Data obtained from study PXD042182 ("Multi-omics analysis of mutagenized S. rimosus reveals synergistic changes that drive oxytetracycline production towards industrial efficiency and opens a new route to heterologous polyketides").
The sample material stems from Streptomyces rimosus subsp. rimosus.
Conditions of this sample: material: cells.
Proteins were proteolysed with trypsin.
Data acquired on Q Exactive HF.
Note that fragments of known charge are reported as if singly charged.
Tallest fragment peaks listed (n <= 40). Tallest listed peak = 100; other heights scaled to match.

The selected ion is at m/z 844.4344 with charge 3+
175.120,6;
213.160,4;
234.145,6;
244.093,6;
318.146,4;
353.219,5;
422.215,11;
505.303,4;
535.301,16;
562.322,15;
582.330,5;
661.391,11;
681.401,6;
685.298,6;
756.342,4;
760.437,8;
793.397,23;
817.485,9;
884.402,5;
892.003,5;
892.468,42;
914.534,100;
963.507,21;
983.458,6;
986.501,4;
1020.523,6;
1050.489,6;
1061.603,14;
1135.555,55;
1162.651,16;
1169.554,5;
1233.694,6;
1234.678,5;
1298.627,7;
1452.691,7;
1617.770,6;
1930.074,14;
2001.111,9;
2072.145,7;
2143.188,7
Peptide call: HGQVIGSNVAGDYATFPGVVGTAVSK (confident, 99%)
PTMs: none; Formula: C112H175N31O36; Calculated monoisotopic mass: 2530.2816 Da; Precursor mass error: -0.1 ppm; Bonds covered: 16 of 25; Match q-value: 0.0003; Organism: Streptomyces rimosus; Measured neutral mass: 2530.281 Da; Stretches of unproven order: H1-V4, G6-N8, G18-V19, T22-V24, S25-K26
What each peak is: y2 (234.145), y5 (505.303), y6 (562.322), y7 (661.391), y9 (817.485), y10 (914.534), y11 (1061.603), y12 (1162.651), y13 (1233.694), b4 (422.215), b5 (535.301), b8 (793.397), b9 (892.468), b10 (963.507), b11 (1020.523), b12 (1135.555), b13 (1298.627), b16 (1617.770), b15-H2O (1452.691), internal VI (213.160), internal AGD (244.093), internal PGVV (353.219)